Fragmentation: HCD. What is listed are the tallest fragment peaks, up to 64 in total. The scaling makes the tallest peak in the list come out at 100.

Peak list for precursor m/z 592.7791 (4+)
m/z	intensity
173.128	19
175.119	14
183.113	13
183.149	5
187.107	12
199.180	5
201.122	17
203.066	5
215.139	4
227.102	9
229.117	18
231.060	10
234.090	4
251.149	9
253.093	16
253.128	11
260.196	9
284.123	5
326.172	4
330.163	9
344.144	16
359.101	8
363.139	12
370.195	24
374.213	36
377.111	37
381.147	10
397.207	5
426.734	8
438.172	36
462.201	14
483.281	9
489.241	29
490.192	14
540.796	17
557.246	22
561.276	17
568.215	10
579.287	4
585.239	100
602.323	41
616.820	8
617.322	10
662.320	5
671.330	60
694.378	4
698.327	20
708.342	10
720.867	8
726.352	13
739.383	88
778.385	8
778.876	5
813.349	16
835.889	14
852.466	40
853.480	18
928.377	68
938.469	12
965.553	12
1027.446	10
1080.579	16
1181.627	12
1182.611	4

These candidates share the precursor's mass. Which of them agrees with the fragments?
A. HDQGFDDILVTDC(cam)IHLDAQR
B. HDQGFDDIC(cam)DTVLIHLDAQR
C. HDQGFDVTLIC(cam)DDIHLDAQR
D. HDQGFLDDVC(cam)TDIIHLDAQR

Option D: HDQGFLDDVC(cam)TDIIHLDAQR.

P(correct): 99%
Peaks accounted for: 175.119 y1, 201.122 int(LD-CO), 203.066 int(DD-CO), 229.117 int(LD), 231.060 int(DD), 251.149 int(IH), 253.093 b2, 284.123 b5-H2O^2, 330.163 int(TDI), 344.144 int(LDD), 359.101 int(C(cam)TD-H2O), 363.139 b3-H2O, 370.195 y6^2, 374.213 y3, 377.111 int(C(cam)TD), 381.147 b3, 426.734 y7^2, 438.172 b4, 483.281 y8^2, 489.241 y4, 490.192 int(C(cam)TDI), 540.796 y9^2, 557.246 a5, 568.215 b5-NH3, 585.239 b5, 602.323 y5, 662.320 y11-H2O^2, 671.330 y11^2, 698.327 b6, 720.867 y12^2, 739.383 y6, 778.385 y13^2, 813.349 b7, 835.889 y14^2, 852.466 y7, 928.377 b8, 965.553 y8, 1027.446 b9, 1080.579 y9, 1181.627 y10